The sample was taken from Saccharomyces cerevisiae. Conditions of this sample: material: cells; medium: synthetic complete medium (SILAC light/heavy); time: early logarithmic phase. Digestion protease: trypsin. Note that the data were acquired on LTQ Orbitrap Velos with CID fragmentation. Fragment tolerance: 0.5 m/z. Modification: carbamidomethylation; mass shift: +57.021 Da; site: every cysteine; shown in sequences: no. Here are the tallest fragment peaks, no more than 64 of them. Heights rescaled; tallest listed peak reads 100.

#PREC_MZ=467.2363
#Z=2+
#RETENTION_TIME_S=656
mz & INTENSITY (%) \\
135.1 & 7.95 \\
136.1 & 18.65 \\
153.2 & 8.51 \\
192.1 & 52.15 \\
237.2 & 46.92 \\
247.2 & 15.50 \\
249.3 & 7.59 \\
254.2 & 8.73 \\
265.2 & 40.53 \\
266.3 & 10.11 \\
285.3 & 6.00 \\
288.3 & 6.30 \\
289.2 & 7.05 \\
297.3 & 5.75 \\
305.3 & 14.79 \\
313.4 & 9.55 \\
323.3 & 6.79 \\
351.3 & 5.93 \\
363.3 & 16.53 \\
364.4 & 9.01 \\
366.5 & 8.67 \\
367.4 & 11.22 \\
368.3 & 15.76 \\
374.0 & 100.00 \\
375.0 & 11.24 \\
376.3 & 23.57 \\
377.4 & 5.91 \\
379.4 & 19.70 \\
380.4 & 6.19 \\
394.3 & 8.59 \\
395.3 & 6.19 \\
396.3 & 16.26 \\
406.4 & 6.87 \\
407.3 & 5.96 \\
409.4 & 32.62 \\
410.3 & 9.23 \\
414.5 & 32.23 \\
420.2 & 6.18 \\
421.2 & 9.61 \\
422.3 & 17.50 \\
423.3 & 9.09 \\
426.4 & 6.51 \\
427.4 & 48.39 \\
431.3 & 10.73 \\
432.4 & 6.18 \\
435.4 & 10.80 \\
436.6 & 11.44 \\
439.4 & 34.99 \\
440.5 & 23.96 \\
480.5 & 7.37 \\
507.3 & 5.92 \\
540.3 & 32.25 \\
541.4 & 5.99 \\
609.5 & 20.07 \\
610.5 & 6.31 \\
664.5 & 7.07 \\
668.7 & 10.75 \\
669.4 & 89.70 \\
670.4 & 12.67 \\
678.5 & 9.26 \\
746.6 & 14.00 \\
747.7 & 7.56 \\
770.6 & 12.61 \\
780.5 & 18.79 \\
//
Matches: {"YTELNQR(+10)": "firm"}
Backbone bonds with an ion: 5 of 6
Taxon: Saccharomyces cerevisiae
Measured neutral mass: 932.458 Da
Residues the ladder does not order: Q6-R7
Peaks accounted for:
237.2 → a(2)
247.2 → b(2)-H2O
265.2 → b(2)
313.4 → y(2)
376.3 → b(3)-H2O
377.4 → b(3)-H2O 13C
394.3 → b(3)
409.4 → y(3)-H2O
410.3 → y(3)-H2O 13C
427.4 → y(3)
507.3 → b(4)
540.3 → y(4)
541.4 → y(4) 13C
669.4 → y(5)
670.4 → y(5) 13C
770.6 → y(6)